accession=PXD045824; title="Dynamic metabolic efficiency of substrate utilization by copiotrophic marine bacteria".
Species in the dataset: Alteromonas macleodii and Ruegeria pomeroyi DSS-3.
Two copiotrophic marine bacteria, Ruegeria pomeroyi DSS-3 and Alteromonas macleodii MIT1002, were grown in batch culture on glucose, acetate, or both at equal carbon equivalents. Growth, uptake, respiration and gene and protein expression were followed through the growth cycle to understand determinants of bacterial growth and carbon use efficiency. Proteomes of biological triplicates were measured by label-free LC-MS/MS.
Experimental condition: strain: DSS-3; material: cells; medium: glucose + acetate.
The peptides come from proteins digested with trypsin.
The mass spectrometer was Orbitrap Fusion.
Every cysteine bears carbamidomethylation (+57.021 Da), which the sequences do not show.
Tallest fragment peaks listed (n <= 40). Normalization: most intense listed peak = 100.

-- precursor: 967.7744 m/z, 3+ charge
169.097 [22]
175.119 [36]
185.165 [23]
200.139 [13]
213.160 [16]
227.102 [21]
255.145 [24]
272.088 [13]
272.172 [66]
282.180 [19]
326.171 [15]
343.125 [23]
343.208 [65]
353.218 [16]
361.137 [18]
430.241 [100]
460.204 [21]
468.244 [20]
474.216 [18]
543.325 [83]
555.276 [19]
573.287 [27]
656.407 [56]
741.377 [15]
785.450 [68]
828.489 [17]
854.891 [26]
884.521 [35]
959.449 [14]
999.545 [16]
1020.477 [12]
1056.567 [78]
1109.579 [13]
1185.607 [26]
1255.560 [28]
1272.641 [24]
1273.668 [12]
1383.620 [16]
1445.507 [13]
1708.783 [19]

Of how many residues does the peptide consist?
The peptide is 28 residues long.

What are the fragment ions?
430.241 y4, 543.325 y5, 1056.567 y10, 785.450 y7, 272.172 y2, 343.208 y3, 656.407 y6, 175.119 y1, 884.521 y8, 573.287 b6, 1185.607 y11, 255.145 y2-NH3, 1272.641 y12, 185.165 a2, 169.097 internal-AP, 468.244 internal-PALAD, 555.276 b6-H2O, 282.180 b3-H2O, 361.137 internal-SDSA, 999.545 y9, 353.218 internal-APAL, 213.160 b2, 741.377 b8

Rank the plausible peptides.
  IVSDSAPALADEDDDDSEGDVEILSAPR (very high)

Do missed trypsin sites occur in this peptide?
No, none.